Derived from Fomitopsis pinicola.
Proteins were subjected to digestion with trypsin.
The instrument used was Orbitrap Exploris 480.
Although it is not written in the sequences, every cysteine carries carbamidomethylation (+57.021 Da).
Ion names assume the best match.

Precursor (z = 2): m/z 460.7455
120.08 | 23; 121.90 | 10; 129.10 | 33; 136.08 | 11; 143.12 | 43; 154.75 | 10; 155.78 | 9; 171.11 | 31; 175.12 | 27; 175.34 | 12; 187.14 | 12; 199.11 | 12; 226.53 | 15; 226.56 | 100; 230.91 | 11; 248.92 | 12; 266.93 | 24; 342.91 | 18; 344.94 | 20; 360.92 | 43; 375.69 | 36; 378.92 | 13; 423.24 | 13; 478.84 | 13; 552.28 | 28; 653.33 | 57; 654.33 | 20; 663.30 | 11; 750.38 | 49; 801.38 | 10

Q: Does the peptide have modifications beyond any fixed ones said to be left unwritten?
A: None.

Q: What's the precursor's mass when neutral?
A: Computed: 919.476 Da. Method: (m/z − 1.00728) × 2.

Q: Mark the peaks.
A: 120.08 = immonium F, 143.12 = a2, 171.11 = b2, 175.12 = y1, 199.11 = PT internal, 375.69 = y6(2+), 423.24 = y3, 552.28 = y4, 653.33 = y5, 750.38 = y6

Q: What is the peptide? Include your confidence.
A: AVPTEFTR 99%